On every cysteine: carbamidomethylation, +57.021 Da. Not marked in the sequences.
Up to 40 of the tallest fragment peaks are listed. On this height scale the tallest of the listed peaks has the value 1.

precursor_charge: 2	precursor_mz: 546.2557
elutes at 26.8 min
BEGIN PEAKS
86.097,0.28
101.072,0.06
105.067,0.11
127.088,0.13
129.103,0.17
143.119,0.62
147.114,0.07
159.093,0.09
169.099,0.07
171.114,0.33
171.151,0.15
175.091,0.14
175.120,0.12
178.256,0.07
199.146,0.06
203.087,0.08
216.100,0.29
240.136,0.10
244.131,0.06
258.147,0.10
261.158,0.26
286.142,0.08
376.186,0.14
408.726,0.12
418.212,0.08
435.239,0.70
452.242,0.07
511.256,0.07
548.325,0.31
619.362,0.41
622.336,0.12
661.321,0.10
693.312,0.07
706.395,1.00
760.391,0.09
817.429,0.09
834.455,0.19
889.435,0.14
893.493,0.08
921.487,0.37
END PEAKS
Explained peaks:
ion	m/z
y1 +R	175.120
y5	661.321
y6 +V	760.391
y7 +E	889.435
b2 +AM	203.087
a2	175.091
imm L/I	86.097
Peptide candidates:
* AMEVDIEER - 80%

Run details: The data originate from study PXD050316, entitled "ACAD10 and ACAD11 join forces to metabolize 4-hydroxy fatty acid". The origin of the sample is Homo sapiens. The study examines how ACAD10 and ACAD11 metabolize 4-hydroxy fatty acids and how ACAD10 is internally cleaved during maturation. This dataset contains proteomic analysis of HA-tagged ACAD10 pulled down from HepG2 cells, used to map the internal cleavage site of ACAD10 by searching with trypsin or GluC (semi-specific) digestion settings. HA/SBP-tagged ACAD10 affinity-purified from HepG2 lysate with anti-HA or streptavidin beads; S-Trap digestion with trypsin/LysC; nano-LC reversed-phase C18 gradient; Orbitrap Fusion Lumos DDA with HCD, Orbitrap MS1/MS2; Proteome Discoverer Sequest search. Conditions of this sample: material: cell lysate affinity pull-down; extract: anti-HA pull-down. The proteins underwent trypsin digestion. The fragmentation method was HCD, and the measurements were made on Orbitrap Fusion Lumos.